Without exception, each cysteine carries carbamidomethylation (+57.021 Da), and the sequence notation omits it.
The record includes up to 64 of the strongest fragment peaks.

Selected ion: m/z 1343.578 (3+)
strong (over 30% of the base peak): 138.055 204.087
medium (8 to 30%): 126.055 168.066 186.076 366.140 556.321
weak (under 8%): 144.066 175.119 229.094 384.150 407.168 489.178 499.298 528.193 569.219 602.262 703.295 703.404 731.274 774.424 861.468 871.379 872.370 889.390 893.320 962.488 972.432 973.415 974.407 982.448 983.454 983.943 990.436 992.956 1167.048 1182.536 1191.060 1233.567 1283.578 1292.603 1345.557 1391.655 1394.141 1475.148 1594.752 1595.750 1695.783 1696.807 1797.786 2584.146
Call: NNMEITWTPM[Oxidation]NATSAFGPNLR plus an N-glycan near 1648 Da; its composition is open
Reliability: very likely
Observed mass: 4027.712 Da
Ions assigned: [(138.055, "HexNAc fragment oxonium"), (144.066, "HexNAc fragment oxonium"), (168.066, "HexNAc-2H2O oxonium"), (175.119, "y1"), (186.076, "HexNAc-H2O oxonium"), (204.087, "HexNAc oxonium"), (229.094, "b2"), (366.140, "HexHexNAc oxonium"), (489.178, "b4"), (499.298, "y4"), (528.193, "Hex2HexNAc oxonium"), (556.321, "y5"), (602.262, "b5"), (774.424, "y7"), (861.468, "y8"), (871.379, "b7-H2O"), (872.370, "b7-NH3"), (889.390, "b7"), (972.432, "b8-H2O"), (973.415, "b8-NH3"), (990.436, "b8"), (1191.060, "Y0++"), (1292.603, "Y1++"), (1391.655, "y13"), (1394.141, "Y2++"), (1475.148, "Y3++"), (2584.146, "Y1")]

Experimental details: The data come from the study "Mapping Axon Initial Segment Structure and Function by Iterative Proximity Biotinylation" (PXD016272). The sample originates from Rattus norvegicus. Sample details: strain: Sprague-Dawley; material: primary hippocampal neurons; extract: streptavidin pull-down of biotinylated proteins. For digestion, trypsin was used. Method used for fragmentation: HCD.